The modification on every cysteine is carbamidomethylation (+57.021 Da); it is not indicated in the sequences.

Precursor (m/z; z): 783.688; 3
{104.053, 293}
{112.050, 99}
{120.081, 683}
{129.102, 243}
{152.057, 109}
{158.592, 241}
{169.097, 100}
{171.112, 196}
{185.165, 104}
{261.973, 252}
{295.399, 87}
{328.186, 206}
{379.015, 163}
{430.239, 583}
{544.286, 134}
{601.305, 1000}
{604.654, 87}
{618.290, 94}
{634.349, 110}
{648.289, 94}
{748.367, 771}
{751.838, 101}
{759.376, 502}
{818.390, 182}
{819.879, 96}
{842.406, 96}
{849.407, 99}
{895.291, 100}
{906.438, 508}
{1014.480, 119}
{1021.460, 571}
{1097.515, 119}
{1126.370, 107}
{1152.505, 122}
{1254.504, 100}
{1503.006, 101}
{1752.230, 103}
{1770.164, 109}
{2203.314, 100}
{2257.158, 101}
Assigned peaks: y4+ at 430.239, y5+ +N at 544.286, y6+ +G at 601.305, y7+ +F at 748.367, y8+ +T at 849.407, y9+ +G at 906.438, y10+ +D at 1021.460, y11+ +M at 1152.505, b2+ +VA at 171.112, b7+ at 818.390, internal PA at 169.097, imm. M at 104.053, imm. F at 120.081
Shortlist:
- VAEKMMQFMTMDGTFGNPASR (99%)
Theoretical neutral mass: 2348.0422 Da; Matched intensity: 58%; Measured neutral mass: 2348.042 Da

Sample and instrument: The specimen is from Escherichia coli. The study asks which proteins localize E. coli mRNAs to the cell poles. Polar transcripts tagged with MS2 binding sites, or an untagged binding-site control, were expressed in a minicell-producing strain. Proteins bound to MS2-GFP were pulled down from purified minicells with anti-GFP and identified by LC-MS/MS. The sample: strain: chi1488 (minicell-producing); material: minicells (cell poles); extract: anti-GFP pull-down of MS2-GFP-bound RNA, on-bead tryptic digest. Enzyme used for proteolysis: trypsin. Analysis was carried out on Q Exactive Plus. Fragments with a clear isotope pattern were recalculated as singly charged ions.